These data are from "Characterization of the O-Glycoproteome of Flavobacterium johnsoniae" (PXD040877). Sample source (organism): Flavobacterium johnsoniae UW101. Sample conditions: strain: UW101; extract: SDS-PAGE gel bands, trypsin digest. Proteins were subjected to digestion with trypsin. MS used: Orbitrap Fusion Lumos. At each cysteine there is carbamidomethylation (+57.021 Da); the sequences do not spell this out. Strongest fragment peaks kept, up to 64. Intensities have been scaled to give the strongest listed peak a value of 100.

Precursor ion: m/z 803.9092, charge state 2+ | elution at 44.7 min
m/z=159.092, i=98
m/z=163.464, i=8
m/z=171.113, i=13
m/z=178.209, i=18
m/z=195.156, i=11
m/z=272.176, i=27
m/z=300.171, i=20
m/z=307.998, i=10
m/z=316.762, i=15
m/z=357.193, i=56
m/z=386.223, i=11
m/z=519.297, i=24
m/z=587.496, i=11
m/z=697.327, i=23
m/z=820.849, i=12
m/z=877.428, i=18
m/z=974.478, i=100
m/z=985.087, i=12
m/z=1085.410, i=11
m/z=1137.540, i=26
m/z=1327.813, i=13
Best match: AVWIYPGWDAGIMK
Assignment confidence: probable, 90%
Mods: none; Molecular formula: C78H111N17O18S; Monoisotopic mass: 1605.8014 Da; Precursor mass error: +1.5 ppm; Explained intensity: 71%; Protein match: DUF4468 domain-containing protein (Fjoh_1111, A5FKY5); Location: 123-136; Order taken from the database: A1-V2, G7-D9, A10-K14
Fragment annotation: y5 = 519.297, y8 = 877.428, y9 = 974.478, y10 = 1137.540, b2 = 171.113, b3 = 357.193, internal WI-CO = 272.176, internal WI = 300.171, immonium W = 159.092